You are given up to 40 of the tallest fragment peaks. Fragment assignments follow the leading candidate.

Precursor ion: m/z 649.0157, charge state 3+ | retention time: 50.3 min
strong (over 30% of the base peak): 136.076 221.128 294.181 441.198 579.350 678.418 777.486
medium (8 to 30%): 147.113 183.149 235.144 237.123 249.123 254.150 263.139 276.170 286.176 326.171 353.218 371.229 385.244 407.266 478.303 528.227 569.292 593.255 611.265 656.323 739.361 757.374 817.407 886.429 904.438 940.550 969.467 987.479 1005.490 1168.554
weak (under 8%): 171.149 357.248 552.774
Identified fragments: 147.113 = y(1), 294.181 = y(2), 407.266 = y(3), 478.303 = y(4), 579.350 = y(5), 678.418 = y(6), 777.486 = y(7), 940.550 = y(8), 249.123 = b(2), 817.407 = b(7), 904.438 = b(8), 1005.490 = b(9), 1168.554 = b(10), 276.170 = y(2)-H2O, 886.429 = b(8)-H2O, 987.479 = b(9)-H2O, 221.128 = a(2), 235.144 = internal YV-CO, 263.139 = internal YV, 286.176 = internal TAL, 326.171 = internal PLD, 371.229 = internal VVTA, 385.244 = internal VTAL, 441.198 = internal PLDD, 528.227 = internal PLDDS, 136.076 = Y immonium
Candidate sequences:
1. TFKPLDDSTYVVTALFK: almost certain
Monoisotopic mass: 1944.0244 Da | Precursor error: +0.4 ppm | Intensity explained: 83% | From protein: Apolipophorins (apolpp, Q9V496) | Species: Drosophila melanogaster | Observed mass: 1944.025 Da

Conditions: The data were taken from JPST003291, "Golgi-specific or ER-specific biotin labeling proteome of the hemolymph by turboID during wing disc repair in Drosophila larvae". Sample organism: Drosophila melanogaster. The study asks which fat body-derived humoral proteins, secreted through the Golgi, support wing imaginal disc repair in Drosophila larvae. Golgi-targeted (Mgat2-V5-TurboID), ER-targeted (BirA*G3-ER) or cytosolic (V5-TurboID) biotin ligases were expressed in the fat body. Biotinylated hemolymph proteins were profiled at 0 h and 6 h after genetic wing disc ablation, or without ablation, in three biological replicates. Sample conditions: material: larval hemolymph; genotype: fat body Mgat2-V5-TurboID (Golgi-targeted); treatment: wing disc ablation. The enzyme used for digestion was trypsin. Mass spectrometer: Q Exactive. Fragmentation method: HCD.